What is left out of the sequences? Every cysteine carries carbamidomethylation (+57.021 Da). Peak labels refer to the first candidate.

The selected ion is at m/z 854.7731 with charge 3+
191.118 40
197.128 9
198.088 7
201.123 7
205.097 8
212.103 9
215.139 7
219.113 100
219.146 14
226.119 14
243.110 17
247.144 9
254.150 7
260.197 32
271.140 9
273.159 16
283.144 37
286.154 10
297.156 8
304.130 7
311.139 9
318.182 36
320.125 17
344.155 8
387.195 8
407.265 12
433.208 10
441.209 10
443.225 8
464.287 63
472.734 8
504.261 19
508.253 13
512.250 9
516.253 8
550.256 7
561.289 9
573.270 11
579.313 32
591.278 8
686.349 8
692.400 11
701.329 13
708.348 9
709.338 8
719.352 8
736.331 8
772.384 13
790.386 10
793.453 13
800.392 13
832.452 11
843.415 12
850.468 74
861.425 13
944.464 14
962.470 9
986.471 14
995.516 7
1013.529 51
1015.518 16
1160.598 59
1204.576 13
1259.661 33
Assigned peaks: 191.118: a2 | 197.128: TL-H2O internal | 205.097: GF internal | 215.139: TL internal | 219.113: b2 | 243.110: AGN internal | 247.144: VF internal | 260.197: y2 | 271.140: GNV internal | 283.144: FY-CO internal | 286.154: VW internal | 311.139: FY internal | 318.182: b3 | 320.125: DGF internal | 344.155: TAGN internal | 407.265: y3 | 433.208: LDGF internal | 464.287: y4 | 504.261: b4 | 579.313: y5 | 692.400: y6 | 719.352: b7 | 772.384: b8-H2O | 790.386: b8 | 793.453: y7 | 832.452: y8-H2O | 843.415: b9-H2O | 850.468: y8 | 861.425: b9 | 944.464: b10-H2O | 962.470: b10 | 995.516: y9-H2O | 1013.529: y9 | 1160.598: y10 | 1204.576: b13 | 1259.661: y11
Leading candidate: FAVWGGTAATAGNVVFYGTLDGFIK
P(correct): 99%
Close rivals: none
Intensity explained: 75%
Cleavages seen: 18 of 24
Order not shown by the fragments: F1-A2, G5-T7, A11-N13, I24-K25

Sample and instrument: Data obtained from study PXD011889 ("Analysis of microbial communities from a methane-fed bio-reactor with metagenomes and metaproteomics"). Urea lysis with sonication, reduction/alkylation, two-step trypsin digestion, high-pH reverse-phase fractionation pooled into four fractions; nanoLC (EASY-nLC 1000) C18 gradient, NSI, Q Exactive Plus data-dependent MS/MS (top 20). Conditions of this sample: organism: bioreactor microbial community (Methylocystis, Pseudoxanthomonas, Meiothermus); treatment: methane with selenate as electron acceptor. The digest was prepared with trypsin. Peptides were fragmented with HCD and the spectra were recorded on Q Exactive Plus.